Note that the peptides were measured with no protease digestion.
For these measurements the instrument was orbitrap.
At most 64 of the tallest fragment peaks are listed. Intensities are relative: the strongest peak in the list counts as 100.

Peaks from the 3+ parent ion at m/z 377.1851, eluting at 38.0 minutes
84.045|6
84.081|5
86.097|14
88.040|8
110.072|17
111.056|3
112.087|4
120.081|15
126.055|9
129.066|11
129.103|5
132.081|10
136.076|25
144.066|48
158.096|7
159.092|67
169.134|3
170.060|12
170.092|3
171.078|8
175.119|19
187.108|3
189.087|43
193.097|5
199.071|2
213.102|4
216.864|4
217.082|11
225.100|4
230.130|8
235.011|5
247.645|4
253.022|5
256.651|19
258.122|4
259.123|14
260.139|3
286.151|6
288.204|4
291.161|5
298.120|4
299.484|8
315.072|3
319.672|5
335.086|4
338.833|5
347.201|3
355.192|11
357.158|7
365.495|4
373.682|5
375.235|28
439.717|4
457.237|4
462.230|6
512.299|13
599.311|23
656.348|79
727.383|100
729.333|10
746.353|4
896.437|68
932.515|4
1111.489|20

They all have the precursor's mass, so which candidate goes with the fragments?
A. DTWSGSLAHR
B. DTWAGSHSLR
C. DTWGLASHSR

B (DTWAGSHSLR).

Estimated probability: 0.99
Fragment ions: 86.097 imm(L/I); 88.040 a1; 110.072 imm(H); 112.087 imm(R-NH3); 129.066 internal AG; 159.092 imm(W); 175.119 y1; 189.087 a2; 199.071 b2-H2O; 217.082 b2; 225.100 internal SH; 230.130 internal WA-CO; 247.645 y4-H2O^2; 256.651 y4^2; 258.122 internal WA; 288.204 y2; 291.161 y5-H2O^2; 319.672 y6-H2O^2; 355.192 y7-H2O^2; 375.235 y3; 457.237 y8^2; 512.299 y4; 656.348 y6; 727.383 y7; 896.437 y8-NH3